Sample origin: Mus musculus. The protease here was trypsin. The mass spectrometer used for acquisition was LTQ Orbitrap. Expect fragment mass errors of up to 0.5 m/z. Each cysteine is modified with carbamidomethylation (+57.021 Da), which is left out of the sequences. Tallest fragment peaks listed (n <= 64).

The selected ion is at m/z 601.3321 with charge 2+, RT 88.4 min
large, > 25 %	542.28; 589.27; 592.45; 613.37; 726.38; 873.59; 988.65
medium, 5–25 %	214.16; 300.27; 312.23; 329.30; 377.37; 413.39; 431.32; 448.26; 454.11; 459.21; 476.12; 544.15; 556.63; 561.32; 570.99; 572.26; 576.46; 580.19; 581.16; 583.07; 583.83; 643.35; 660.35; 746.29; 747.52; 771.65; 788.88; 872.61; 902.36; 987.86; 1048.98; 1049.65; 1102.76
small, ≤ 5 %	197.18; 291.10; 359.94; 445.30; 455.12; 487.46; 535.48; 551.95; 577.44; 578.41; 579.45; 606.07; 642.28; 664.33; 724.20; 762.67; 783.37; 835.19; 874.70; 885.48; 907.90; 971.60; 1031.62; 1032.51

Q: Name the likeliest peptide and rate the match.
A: VNDFLAEIFK[Label:13C(6)] 99%

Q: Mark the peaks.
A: 300.27 y2, 413.39 y3, 542.28 y4, 613.37 y5, 726.38 y6, 873.59 y7, 988.65 y8, 1102.76 y9, 551.95 y9(2+), 214.16 b2, 329.30 b3, 476.12 b4, 589.27 b5, 660.35 b6, 902.36 b8, 1049.65 b9, 971.60 y8-17, 197.18 b2-17, 312.23 b3-17, 459.21 b4-17, 572.26 b5-17, 642.28 b6-18, 643.35 b6-17, 885.48 b8-17, 1031.62 b9-18, 1032.51 b9-17, 448.26 a4, 561.32 a5, 592.45 parent-18(2+), 874.70 y7 iso1

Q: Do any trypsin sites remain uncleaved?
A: None were missed.

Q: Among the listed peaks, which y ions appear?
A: y2, y3, y4, y5, y6, y7, y8 and y9.

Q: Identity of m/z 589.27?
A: Ion: b5. m/z: 589.27. Corresponds to the first 5 residues (VNDFL), charge 1+.